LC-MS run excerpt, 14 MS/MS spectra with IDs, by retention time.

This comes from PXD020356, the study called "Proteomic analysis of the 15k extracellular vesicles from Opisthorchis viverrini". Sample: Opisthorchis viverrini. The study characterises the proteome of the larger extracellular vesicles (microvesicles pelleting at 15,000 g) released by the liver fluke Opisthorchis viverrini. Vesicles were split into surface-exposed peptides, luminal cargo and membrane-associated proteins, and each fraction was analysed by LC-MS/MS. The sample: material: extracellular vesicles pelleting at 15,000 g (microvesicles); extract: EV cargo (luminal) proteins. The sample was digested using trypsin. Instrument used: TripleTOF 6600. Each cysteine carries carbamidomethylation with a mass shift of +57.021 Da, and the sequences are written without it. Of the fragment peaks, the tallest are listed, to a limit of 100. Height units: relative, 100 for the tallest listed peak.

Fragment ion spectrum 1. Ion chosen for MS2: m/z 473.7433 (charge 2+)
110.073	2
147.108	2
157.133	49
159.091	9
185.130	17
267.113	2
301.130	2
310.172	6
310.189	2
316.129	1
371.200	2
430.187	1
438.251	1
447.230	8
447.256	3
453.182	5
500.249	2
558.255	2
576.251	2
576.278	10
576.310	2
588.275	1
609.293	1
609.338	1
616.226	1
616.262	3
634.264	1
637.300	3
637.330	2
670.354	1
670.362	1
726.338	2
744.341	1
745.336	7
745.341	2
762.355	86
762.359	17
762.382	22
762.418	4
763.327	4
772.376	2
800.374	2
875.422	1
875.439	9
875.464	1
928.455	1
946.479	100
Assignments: 310.172 y2 +YK | 447.230 y3 +H | 576.278 y4 +E | 762.355 y5 +W | 875.439 y6 +I | 185.130 b2 +AI | 500.249 b4 +WE | 637.300 b5 +H | 800.374 b6 +Y | 744.341 y5-H2O | 745.336 y5-NH3 | 157.133 a2 | 772.376 a6 | 946.479 precursor | 301.130 int HY | 316.129 int WE | 110.073 Imm-H | 159.091 Imm-W
ID: AIWEHYK
Certainty: 99%
Modified residues: none
Calculated mass: 945.4709 Da
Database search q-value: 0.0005
Order not fixed by the main ion series: none

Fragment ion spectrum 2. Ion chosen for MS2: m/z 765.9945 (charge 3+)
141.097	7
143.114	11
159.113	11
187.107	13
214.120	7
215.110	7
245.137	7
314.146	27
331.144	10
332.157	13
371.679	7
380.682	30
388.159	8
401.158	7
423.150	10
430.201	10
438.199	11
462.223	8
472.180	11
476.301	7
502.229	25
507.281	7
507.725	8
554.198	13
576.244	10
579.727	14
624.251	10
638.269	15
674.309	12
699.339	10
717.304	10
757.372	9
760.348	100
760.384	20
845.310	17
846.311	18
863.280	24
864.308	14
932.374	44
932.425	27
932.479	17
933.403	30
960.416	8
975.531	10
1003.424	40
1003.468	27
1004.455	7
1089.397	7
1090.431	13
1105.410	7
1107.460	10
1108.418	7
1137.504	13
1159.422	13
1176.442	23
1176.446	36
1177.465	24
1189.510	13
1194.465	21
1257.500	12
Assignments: 462.223 y4 | 332.157 y6^2+ +SN | 760.348 y7 +P | 380.682 y7^2+ | 438.199 y8^2+ +D | 932.425 y9 +G | 502.229 y10^2+ +A | 331.144 b3 +VAC | 388.159 b4 +G | 1194.465 b11 | 371.679 y7-H2O^2+ | 1090.431 y21-NH3^2+ | 845.310 b8-H2O | 1176.446 b11-H2O | 846.311 b8-H2O iso1
ID: VACGNCNSPFSVAGDPSNSEAR
Certainty: 90%
Modified residues: only the fixed ones
Calculated mass: 2294.9644 Da
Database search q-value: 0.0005
Order not fixed by the main ion series: V1-C3, N5-S11, S17-N18, S19-R22

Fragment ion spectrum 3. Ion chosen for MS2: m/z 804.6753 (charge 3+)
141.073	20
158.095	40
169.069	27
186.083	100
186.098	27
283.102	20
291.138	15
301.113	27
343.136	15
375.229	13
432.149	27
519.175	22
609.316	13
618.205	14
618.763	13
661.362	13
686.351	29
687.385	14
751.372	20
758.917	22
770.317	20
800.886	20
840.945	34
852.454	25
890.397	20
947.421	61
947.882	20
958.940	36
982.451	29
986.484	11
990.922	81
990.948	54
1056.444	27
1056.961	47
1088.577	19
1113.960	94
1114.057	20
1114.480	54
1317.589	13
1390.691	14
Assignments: 375.229 y3 +LDK | 609.316 y5 +YA | 852.454 y8 +TAA | 1088.577 y10 +VH | 890.397 y16^2+ | 947.421 y17^2+ +N | 990.922 y18^2+ +S | 1056.444 y19^2+ +M | 1113.960 y20^2+ +D | 301.113 b3 +NAD | 432.149 b4 +M | 283.102 b3-H2O | 158.095 a2
ID: NADMSNDM[Oxidation]QDDAVHTAAYALDK
Certainty: 90%
Modified residues: oxidation on M8
Calculated mass: 2411.0006 Da
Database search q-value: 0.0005
Order not fixed by the main ion series: N1-A2, D7-A12, V13-H14, T15-A17, Y18-A19, L20-K22

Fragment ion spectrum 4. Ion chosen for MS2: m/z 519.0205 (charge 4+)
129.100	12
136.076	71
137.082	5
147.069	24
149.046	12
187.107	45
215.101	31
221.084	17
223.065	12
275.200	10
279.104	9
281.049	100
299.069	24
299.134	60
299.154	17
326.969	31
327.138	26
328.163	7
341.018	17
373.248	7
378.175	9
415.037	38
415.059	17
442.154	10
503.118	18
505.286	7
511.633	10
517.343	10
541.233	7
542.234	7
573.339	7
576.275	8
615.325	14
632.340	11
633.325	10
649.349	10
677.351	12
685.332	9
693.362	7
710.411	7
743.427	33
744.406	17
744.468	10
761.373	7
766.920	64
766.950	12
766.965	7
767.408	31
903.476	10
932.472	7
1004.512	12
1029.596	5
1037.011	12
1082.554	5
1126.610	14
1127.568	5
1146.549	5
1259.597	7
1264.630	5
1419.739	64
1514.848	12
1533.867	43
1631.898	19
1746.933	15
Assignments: 517.343 y4 | 743.427 y6 +PE | 1126.610 y10 | 632.340 y11^2+ +H | 1419.739 y13 +GV | 766.920 y14^2+ +L | 1631.898 y15 +V | 1746.933 y16 +D | 327.138 b2 +YY | 442.154 b3 +D | 541.233 b4 +V | 129.100 y1-H2O | 1514.848 y14-H2O | 299.134 a2 | 136.076 Imm-Y
ID: YYDVLGVHPNATPEEIKK
Certainty: 90%
Modified residues: none
Calculated mass: 2072.0579 Da
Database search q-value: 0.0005
Order not fixed by the main ion series: G6-V7, P9-T12, P13-E14, E15-K18

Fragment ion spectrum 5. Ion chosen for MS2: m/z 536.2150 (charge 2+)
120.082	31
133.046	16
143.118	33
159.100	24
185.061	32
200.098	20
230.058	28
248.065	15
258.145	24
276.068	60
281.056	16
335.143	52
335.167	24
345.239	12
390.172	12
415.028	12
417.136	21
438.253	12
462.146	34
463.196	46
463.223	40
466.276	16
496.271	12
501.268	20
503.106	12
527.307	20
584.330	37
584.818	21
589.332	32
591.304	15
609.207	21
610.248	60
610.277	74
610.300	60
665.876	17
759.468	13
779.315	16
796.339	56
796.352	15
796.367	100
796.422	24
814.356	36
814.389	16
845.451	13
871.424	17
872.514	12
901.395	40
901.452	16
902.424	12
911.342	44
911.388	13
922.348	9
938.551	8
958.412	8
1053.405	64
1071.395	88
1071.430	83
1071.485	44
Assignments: 335.143 y2 +CR | 610.277 y4 +FQ | 796.352 y5 +W | 911.388 y6 +D | 276.068 b2 +CD | 462.146 b3 +W | 609.207 b4 +F | 779.315 y5-NH3 | 390.172 y5-NH3^2+ | 248.065 a2 | 120.082 Imm-F
ID: CDWFQCR
Certainty: 90%
Modified residues: only the fixed ones
Calculated mass: 1070.4062 Da
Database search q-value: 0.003
Order not fixed by the main ion series: C6-R7

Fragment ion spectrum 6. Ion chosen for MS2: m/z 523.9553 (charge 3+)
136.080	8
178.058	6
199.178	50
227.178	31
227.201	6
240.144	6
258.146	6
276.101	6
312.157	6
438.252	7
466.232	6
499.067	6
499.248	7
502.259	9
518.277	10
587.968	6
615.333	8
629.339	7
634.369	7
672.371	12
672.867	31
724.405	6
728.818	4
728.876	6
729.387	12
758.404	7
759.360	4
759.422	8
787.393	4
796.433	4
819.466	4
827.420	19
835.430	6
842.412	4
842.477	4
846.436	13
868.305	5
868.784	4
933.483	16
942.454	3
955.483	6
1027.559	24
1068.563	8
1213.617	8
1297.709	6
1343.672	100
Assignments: 502.259 y4 | 615.333 y5 +L | 827.420 y7 +PD | 1343.672 y12 | 728.876 y13^2+ +I | 227.178 b2 +II | 258.146 y2-H2O | 199.178 a2 | 518.277 precursor-NH3^3+ | 276.101 int SGM
ID: IISGMIKPDLPEEK
Certainty: 90%
Modified residues: none
Calculated mass: 1568.8484 Da
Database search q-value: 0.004
Order not fixed by the main ion series: S3-K7, P8-D9, P11-K14

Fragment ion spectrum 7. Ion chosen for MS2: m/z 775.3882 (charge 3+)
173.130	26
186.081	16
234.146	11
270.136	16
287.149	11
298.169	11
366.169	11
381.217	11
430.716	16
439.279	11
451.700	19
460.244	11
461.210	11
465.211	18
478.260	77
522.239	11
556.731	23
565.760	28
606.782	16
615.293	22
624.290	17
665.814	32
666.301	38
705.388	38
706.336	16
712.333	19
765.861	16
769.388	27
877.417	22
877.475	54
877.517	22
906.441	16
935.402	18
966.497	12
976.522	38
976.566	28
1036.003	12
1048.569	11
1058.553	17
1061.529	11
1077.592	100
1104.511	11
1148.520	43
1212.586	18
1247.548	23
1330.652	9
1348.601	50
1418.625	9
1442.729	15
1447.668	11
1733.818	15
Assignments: 234.146 y2 +SK | 381.217 y3 +F | 478.260 y4 +P | 705.388 y6 +NI | 877.475 y8 +TA | 1077.592 y10 +TV | 1247.548 b11 | 624.290 b11^2+ | 1348.601 b12 +T | 1447.668 b13 +V | 1733.818 b16 +TAN | 465.211 b8-H2O^2+ | 522.239 b9-H2O^2+ | 615.293 b11-H2O^2+ | 665.814 b12-H2O^2+ | 666.301 b12-NH3^2+ | 765.861 b14-H2O^2+ | 769.388 precursor-H2O^3+
ID: EVHIDHESNSVTVTANIPFSK
Certainty: 90%
Modified residues: none
Calculated mass: 2323.1444 Da
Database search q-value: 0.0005
Order not fixed by the main ion series: E1-V11, T14-A15, S20-K21

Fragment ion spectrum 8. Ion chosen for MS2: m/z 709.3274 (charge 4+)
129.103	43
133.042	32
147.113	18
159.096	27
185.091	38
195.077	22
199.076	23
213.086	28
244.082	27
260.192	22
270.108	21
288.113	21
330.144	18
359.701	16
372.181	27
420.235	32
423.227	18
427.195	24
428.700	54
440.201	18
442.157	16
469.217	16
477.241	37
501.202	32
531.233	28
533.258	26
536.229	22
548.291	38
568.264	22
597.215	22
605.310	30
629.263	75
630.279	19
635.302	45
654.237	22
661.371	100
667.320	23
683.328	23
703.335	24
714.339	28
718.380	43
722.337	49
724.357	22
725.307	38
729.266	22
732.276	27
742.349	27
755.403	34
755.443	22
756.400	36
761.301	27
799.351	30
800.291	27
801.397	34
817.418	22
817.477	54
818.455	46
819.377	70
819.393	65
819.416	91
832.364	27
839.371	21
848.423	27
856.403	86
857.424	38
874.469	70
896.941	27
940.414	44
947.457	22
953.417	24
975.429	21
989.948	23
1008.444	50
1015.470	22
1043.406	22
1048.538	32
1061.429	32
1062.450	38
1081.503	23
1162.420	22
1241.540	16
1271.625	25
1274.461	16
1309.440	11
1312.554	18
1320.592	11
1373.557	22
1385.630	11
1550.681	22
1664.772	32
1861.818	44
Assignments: 147.113 y1 +K | 635.302 y5 | 722.337 y6 +S | 819.393 y7 +P | 1081.503 y9 +FD | 1241.540 y10 +C | 1312.554 y11 +A | 725.307 y12^2+ +H | 1550.681 y13 +T | 832.364 y14^2+ +I | 940.414 y16^2+ +SE | 989.948 y17^2+ +V | 501.202 b4 | 629.263 b5 +Q | 742.349 b6 +L | 856.403 b7 +N | 428.700 b7^2+ | 1008.444 b17^2+ | 129.103 y1-H2O | 755.403 y7-CH4SO | 801.397 y7-H2O | 1861.818 y16-H2O | 839.371 b7-NH3 | 133.042 Imm-C(cam)
ID: AYHEQLNVSEITHACFDPSNQM[Oxidation]VK
Certainty: 99%
Modified residues: oxidation on M22
Calculated mass: 2833.2800 Da
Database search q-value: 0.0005
Order not fixed by the main ion series: A1-E4, S9-E10, F16-D17, N20-V23

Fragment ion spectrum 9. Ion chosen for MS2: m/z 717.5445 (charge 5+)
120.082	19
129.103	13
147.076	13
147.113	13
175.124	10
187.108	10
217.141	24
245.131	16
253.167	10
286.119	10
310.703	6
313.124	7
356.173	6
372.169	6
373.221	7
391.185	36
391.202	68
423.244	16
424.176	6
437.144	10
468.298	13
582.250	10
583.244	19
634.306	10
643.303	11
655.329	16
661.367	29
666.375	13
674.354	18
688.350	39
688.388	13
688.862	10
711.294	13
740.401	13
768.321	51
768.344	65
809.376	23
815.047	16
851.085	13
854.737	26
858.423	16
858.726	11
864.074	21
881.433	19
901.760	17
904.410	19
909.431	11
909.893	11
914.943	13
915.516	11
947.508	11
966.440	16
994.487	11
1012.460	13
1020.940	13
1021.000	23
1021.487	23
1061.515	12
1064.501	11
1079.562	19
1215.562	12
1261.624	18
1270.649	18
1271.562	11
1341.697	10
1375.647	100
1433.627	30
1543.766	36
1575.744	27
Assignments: 147.113 y1 +K | 583.244 y4 +CFE | 768.344 y6 +GQ | 881.433 y7 +L | 994.487 y8 +L | 1575.744 y13 | 858.726 y22^3+ | 468.298 b4 | 1261.624 b12 | 1375.647 b13 +N | 688.350 b13^2+ | 1543.766 b15 +PA | 815.047 b23^3+ | 864.074 b24^3+ +F | 901.760 b25^3+ +L | 129.103 y1-H2O | 904.410 y15-H2O^2+ | 1012.460 y17-NH3^2+ | 253.167 b2-NH3 | 175.124 b3-H2O^2+ | 914.943 b18-NH3^2+ | 120.082 Imm-F
ID: IRPTPTAEGSHNNPATNSYPHAEFLLGQCFEK
Certainty: 90%
Modified residues: only the fixed ones
Calculated mass: 3582.6950 Da
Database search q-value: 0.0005
Order not fixed by the main ion series: I1-T4, P5-S10, H11-N12, P14-A15, T16-Y19, P20-E23, G27-Q28, C29-E31

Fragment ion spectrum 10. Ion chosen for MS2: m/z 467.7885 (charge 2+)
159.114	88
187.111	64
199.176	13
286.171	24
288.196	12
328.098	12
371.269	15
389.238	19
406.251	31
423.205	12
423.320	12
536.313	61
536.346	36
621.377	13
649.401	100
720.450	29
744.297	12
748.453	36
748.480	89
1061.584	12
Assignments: 536.313 y4 | 649.401 y5 +L | 748.480 y6 +V | 187.111 b2 +SV | 286.171 b3 +V | 159.114 a2
ID: SVVLFTLR
Certainty: 90%
Modified residues: none
Calculated mass: 933.5648 Da
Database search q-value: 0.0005
Order not fixed by the main ion series: S1-V2, F5-R8

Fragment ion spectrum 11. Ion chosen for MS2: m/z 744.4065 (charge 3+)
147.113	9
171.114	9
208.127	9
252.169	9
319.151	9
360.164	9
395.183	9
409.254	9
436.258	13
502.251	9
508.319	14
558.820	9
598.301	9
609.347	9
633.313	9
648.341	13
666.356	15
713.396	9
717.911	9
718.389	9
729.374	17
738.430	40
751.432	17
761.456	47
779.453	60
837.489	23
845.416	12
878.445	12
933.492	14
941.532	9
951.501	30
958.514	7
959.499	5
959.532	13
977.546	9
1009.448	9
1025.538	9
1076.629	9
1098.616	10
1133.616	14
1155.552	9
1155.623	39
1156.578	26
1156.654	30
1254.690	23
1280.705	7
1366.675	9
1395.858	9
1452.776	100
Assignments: 147.113 y1 +K | 508.319 y4 +VVY | 951.501 y8 | 1155.623 y10 +GF | 1254.690 y11 +V | 1452.776 y13 +PT | 171.114 b2 +LG | 666.356 b7 | 779.453 b8 +I | 977.546 b10 +PT | 1076.629 b11 +V | 1133.616 b12 +G | 1280.705 b13 +F | 933.492 y8-H2O | 718.389 y13-NH3^2+ | 648.341 b7-H2O | 959.532 b10-H2O
ID: LGHGVTTIPTVGFNVETVVYK
Certainty: 90%
Modified residues: none
Calculated mass: 2230.1998 Da
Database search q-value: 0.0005
Order not fixed by the main ion series: L1-G2, H3-T7, P9-T10, N14-T17, V18-Y20

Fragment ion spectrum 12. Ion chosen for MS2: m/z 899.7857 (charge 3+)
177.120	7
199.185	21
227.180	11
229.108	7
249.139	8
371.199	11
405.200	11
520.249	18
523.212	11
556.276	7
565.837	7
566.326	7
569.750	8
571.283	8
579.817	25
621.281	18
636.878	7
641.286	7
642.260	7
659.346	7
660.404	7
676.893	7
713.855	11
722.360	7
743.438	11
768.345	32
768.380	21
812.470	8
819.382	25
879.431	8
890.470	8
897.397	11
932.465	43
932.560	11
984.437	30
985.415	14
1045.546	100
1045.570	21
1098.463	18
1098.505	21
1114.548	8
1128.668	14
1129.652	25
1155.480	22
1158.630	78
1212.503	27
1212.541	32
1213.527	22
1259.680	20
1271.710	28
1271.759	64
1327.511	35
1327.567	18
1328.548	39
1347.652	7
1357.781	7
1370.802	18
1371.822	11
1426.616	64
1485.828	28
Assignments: 621.281 y5 | 768.345 y6 +F | 897.397 y7 +E | 984.437 y8 +S | 1098.463 y9 +N | 1155.480 y10 +G | 1212.503 y11 +G | 1426.616 y13 +VD | 227.180 b2 +LL | 1045.570 b9 | 1158.630 b10 +I | 1271.759 b11 +I | 1370.802 b12 +V | 1485.828 b13 +D | 676.893 b12-H2O^2+
ID: LLPLLHENDIIVDGGNSEFTDTER
Certainty: 99%
Modified residues: none
Calculated mass: 2696.3293 Da
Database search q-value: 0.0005
Order not fixed by the main ion series: P3-D9, T20-R24

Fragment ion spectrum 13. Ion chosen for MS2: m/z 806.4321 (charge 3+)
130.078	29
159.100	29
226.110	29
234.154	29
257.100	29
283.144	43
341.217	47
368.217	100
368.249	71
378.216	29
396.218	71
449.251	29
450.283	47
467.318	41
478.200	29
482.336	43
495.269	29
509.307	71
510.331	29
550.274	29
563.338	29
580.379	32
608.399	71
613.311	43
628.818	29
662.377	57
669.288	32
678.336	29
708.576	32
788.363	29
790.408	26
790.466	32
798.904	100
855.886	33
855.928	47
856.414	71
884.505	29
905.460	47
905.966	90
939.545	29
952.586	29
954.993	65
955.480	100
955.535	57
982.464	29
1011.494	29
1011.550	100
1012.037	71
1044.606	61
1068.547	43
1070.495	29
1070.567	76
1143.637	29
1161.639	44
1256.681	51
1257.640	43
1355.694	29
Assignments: 955.535 y9 | 628.818 y11^2+ +WD | 1355.694 y12 +V | 798.904 y15^2+ +PGS | 855.928 y16^2+ +N | 905.460 y17^2+ +V | 954.993 y18^2+ +V | 1011.550 y19^2+ +I | 283.144 b4 | 396.218 b5 +I | 509.307 b6 +I | 378.216 b5-H2O | 1143.637 b13-H2O | 905.966 y17^2+ iso1
ID: GPAGIIVVNPGSVWDASALHESLK
Certainty: 90%
Modified residues: none
Calculated mass: 2416.2751 Da
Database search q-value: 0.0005
Order not fixed by the main ion series: G1-G4, P10-S12, W14-D15, A16-K24

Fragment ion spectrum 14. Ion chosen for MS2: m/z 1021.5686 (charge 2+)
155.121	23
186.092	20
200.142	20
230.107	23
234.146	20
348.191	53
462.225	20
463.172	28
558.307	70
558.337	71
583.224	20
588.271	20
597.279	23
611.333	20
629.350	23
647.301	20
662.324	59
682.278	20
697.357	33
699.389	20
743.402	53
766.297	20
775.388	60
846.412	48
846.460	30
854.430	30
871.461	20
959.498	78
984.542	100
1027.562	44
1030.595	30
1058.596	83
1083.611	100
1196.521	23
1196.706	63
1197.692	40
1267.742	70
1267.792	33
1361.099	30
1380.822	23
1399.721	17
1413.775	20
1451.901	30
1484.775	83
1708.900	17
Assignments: 234.146 y2 +SK | 348.191 y3 +N | 629.350 y6 +API | 743.402 y7 +N | 871.461 y8 +Q | 984.542 y9 +L | 1083.611 y10 +V | 1196.706 y11 +L | 1267.742 y12 +A | 1380.822 y13 +L | 200.142 b2 +AK | 662.324 b6 | 775.388 b7 +L | 1058.596 b10 +ALV | 1413.775 b13 +LQN | 854.430 y8-NH3 | 1030.595 a10
ID: AKFDEALALVLQNAPINSK
Certainty: 99%
Modified residues: none
Calculated mass: 2041.1208 Da
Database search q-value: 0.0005
Order not fixed by the main ion series: A1-K2, F3-A6, A14-I16, S18-K19